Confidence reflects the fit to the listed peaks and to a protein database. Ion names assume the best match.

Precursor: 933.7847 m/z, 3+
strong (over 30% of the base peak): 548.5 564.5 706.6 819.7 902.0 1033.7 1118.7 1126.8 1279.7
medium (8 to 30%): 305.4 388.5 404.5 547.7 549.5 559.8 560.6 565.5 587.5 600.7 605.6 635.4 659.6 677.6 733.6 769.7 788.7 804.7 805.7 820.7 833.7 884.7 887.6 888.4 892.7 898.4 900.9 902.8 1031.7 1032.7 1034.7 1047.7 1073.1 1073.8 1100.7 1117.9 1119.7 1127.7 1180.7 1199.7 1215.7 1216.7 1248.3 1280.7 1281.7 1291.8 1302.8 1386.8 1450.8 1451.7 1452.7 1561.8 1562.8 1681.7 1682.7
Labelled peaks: y2 +PK[iTRAQ8plex] at 548.5, y3 +E at 677.6, y4 +Q at 805.7, y7 +PSE at 1118.7, b6 at 1047.7, b12 at 1681.7, b17++ at 1126.8, y7-H2O at 1100.7, y8-NH3 at 1215.7, y9-NH3 at 1302.8, b17-H2O++ at 1117.9, y2 iso1 at 549.5, y7 iso1 at 1119.7, y8-NH3 iso1 at 1216.7, b12 iso1 at 1682.7
Plausible peptides:
1. [iTRAQ8plex]-IM[Dioxidation]GFDFC[Carbamidomethyl]VSSSNPSEQEPK[iTRAQ8plex], less likely, 30%

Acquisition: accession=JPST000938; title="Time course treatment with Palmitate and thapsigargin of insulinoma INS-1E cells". Organism(s): Rattus rattus. Sample details: material: INS-1E insulinoma cells; strain: INS-1E. The protease here was trypsin. Tandem mass spectra were obtained on LTQ Orbitrap Velos by means of CID fragmentation. Fragment masses are of low resolution, good to about 0.5 m/z.